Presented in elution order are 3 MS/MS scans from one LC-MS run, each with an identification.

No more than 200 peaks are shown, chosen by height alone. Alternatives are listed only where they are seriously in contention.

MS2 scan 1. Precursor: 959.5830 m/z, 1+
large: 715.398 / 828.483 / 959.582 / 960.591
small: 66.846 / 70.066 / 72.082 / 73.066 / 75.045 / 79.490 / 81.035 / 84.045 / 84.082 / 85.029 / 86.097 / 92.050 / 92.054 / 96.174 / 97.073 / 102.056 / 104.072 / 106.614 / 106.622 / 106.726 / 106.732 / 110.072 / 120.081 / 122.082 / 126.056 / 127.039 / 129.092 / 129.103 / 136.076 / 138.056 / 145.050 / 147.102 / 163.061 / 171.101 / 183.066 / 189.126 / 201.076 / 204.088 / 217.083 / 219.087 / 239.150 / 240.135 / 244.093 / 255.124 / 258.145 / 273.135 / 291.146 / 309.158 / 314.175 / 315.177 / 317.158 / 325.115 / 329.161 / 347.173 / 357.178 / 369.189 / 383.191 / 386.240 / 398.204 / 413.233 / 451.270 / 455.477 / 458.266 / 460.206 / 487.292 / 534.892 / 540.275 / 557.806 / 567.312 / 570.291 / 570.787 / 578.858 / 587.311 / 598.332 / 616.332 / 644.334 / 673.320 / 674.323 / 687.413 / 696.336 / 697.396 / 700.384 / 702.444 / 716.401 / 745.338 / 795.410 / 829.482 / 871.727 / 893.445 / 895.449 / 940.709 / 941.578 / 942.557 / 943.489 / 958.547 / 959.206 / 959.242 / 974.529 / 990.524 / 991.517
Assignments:
- 702.444: y_6
- 258.145: b_2 +KE
- 386.240: b_3 +K
- 487.292: b_4 +T
- 616.332: b_5 +E
- 715.398: b_6 +V
- 828.483: b_7 +I
- 697.396: b_6-H2O
- 941.578: prec-H2O
- 942.557: prec-NH3
- 959.582: prec
- 72.082: imm V
- 84.045: imm E-H2O
- 84.082: imm K-NH3
- 86.097: imm L/I
- 102.056: imm E
- 716.401: b_6 isotope
- 829.482: b_7 isotope
- 960.591: prec isotope
Rank 1: KEKTEVIL [fairly confident, 90%]

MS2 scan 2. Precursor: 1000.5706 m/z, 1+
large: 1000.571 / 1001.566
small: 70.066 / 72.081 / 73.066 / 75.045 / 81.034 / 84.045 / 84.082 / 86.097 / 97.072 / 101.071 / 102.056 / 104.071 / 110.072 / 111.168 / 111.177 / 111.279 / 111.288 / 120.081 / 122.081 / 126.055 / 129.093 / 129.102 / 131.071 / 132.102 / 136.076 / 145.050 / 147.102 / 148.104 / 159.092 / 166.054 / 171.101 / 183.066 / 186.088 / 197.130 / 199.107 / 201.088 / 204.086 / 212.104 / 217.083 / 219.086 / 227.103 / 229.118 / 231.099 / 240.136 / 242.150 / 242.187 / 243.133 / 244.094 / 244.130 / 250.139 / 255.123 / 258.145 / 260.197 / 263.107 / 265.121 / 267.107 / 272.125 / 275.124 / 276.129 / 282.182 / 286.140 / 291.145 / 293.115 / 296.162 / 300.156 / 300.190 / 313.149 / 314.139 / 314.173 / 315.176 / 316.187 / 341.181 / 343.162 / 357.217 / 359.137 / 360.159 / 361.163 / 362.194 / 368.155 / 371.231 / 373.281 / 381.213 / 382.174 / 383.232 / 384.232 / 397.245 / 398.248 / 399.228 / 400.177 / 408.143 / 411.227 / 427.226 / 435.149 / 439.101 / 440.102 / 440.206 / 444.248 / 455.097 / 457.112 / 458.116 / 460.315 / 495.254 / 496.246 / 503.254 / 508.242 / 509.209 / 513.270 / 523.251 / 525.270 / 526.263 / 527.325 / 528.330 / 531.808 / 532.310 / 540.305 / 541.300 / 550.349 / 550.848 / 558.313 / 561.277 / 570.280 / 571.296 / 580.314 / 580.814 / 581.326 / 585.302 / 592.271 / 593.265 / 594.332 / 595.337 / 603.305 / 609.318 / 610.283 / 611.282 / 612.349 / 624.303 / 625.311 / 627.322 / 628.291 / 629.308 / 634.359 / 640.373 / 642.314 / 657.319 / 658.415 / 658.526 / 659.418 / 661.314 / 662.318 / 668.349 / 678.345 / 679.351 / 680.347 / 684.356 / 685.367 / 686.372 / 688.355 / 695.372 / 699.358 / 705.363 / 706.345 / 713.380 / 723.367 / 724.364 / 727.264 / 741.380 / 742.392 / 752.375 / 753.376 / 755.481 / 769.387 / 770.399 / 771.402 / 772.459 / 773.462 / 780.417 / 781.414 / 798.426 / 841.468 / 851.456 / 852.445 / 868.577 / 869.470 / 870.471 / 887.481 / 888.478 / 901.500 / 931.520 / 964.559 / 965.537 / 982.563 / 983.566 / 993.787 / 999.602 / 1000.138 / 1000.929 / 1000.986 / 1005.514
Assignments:
- 132.102: y_1 +L
- 260.197: y_2 +K
- 373.281: y_3 +I
- 460.315: y_4 +S
- 658.415: y_6 +PT
- 772.459: y_7 +N
- 901.500: y_8 +E
- 229.118: b_2 +VE
- 343.162: b_3 +N
- 628.291: b_6 +PTS
- 741.380: b_7 +I
- 869.470: b_8 +K
- 242.187: y_2-H2O
- 523.251: b_5-H2O
- 610.283: b_6-H2O
- 723.367: b_7-H2O
- 851.456: b_8-H2O
- 852.445: b_8-NH3
- 713.380: a_7
- 982.563: prec-H2O
- 1000.571: prec
- 286.140: int(PTS)
- 313.149: int(NPT)
- 399.228: int(PTSI)
- 70.066: imm P
- 72.081: imm V
- 84.045: imm E-H2O
- 84.082: imm K-NH3
- 86.097: imm L/I
- 102.056: imm E
- 611.282: b_6-H2O isotope
- 659.418: y_6 isotope
- 724.364: b_7-H2O isotope
- 773.462: y_7 isotope
- 870.471: b_8 isotope
- 983.566: prec-H2O isotope
- 1001.566: prec isotope
Rank 1: VENPTSIKL [confident, 99%]

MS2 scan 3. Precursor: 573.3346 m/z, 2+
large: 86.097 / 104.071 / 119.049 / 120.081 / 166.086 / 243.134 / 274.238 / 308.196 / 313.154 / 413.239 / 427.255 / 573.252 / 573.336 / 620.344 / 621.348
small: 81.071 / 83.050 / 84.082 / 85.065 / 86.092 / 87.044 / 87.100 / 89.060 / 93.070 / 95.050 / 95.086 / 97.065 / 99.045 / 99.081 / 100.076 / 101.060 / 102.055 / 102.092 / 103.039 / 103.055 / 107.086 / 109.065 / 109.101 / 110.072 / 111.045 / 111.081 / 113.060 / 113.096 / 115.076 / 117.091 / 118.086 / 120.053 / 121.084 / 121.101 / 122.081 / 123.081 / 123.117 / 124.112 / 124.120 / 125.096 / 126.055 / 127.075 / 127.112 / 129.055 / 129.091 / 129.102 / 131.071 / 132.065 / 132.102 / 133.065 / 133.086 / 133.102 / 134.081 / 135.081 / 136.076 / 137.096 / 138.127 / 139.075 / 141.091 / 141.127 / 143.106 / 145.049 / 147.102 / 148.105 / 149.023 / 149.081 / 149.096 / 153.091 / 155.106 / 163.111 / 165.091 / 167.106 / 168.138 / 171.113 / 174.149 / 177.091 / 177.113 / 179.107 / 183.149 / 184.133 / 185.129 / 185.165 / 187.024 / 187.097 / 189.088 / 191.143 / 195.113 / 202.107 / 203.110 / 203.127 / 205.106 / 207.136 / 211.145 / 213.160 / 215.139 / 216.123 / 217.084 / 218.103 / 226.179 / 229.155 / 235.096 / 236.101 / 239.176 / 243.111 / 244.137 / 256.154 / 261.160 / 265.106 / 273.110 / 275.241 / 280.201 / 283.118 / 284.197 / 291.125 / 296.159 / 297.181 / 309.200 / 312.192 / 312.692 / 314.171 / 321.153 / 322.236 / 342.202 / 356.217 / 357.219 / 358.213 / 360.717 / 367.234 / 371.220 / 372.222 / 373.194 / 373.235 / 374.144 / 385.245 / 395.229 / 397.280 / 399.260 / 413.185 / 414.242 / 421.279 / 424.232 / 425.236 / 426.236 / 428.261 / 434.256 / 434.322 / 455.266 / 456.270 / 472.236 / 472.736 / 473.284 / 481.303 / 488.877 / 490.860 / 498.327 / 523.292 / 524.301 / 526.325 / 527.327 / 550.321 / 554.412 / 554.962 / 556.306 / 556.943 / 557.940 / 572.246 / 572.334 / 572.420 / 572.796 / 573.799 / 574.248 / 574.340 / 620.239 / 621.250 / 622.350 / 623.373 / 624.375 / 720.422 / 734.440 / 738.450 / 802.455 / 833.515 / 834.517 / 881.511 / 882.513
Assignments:
- 166.086: y_1 +F
- 313.154: y_2 +F
- 523.292: y_4 +PL
- 620.344: y_5 +P
- 243.134: b_2 +IE
- 356.217: b_3 +I
- 427.255: b_4 +A
- 526.325: b_5 +V
- 623.373: b_6 +P
- 833.515: b_8 +PL
- 215.139: a_2
- 399.260: a_4
- 498.327: a_5
- 573.336: prec++
- 171.113: int(AV)
- 183.149: int(PL-CO)
- 185.129: int(IA)
- 195.113: int(PP)
- 211.145: int(PL)
- 261.160: int(LF)
- 284.197: int(IAV)
- 296.159: int(EIA-H2O)
- 308.196: int(PPL)
- 314.171: int(EIA)
- 358.213: int(PLF)
- 413.239: int(EIAV)
- 455.266: int(PPLF)
- 86.097: imm L/I
- 102.055: imm E
- 120.081: imm F
- 87.100: imm L/I isotope
- 121.084: imm F isotope
- 244.137: b_2 isotope
- 309.200: int(PPL) isotope
- 357.219: b_3 isotope
- 414.242: int(EIAV) isotope
- 428.261: b_4 isotope
- 456.270: int(PPLF) isotope
- 527.327: b_5 isotope
- 621.348: y_5 isotope
- 622.350: y_5 2nd isotope
- 624.375: b_6 isotope
- 834.517: b_8 isotope
Rank 1: IEIAVPPLFF [confident, 99%]

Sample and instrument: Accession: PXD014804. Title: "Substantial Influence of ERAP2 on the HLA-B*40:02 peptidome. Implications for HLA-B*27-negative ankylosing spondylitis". The sample comes from Homo sapiens. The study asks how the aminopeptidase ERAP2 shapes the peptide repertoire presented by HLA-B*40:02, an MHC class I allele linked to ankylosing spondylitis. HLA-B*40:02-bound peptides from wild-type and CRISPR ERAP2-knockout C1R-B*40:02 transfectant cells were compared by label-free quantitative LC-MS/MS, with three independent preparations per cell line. Protease: none. Instrument: Q Exactive (fragmentation by HCD).